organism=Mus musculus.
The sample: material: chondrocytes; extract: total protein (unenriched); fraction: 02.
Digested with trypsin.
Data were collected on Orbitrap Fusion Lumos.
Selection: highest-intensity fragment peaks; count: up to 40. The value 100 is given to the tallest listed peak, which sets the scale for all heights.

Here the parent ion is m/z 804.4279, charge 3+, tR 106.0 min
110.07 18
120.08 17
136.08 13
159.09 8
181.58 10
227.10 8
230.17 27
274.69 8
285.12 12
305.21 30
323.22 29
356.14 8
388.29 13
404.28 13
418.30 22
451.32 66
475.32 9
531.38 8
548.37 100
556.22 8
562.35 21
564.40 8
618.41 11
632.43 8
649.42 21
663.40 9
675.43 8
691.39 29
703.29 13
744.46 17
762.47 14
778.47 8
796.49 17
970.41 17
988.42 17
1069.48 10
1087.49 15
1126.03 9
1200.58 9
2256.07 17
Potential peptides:
#1 FPEEEAPSTVLSQSLFTPK[+304.2071], probability 90%
Modifications: a TMTpro tag on K19 | Theoretical neutral mass: 2410.2592 Da | Precursor mass error: +1.1 ppm | Share of listed intensity explained: 53% | Backbone bonds with an ion: 8 of 18 | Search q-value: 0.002
Peak annotations:
110.07 18 ?
120.08 17 imm(F)
136.08 13 ?
159.09 8 ?
181.58 10 ?
227.10 8 PE internal
230.17 27 ?
274.69 8 y2^2+
285.12 12 ?
305.21 30 whole tag
323.22 29 ?
356.14 8 PEE internal
388.29 13 ?
404.28 13 ?
418.30 22 ?
451.32 66 y1
475.32 9 ?
531.38 8 ?
548.37 100 y2
556.22 8 PEEEA internal
562.35 21 ?
564.40 8 ?
618.41 11 ?
632.43 8 ?
649.42 21 y3
663.40 9 ?
675.43 8 ?
691.39 29 ?
703.29 13 b6
744.46 17 ?
762.47 14 ?
778.47 8 y4-H2O
796.49 17 y4
970.41 17 b9-H2O
988.42 17 b9
1069.48 10 b10-H2O
1087.49 15 b10
1126.03 9 ?
1200.58 9 b11
2256.07 17 ?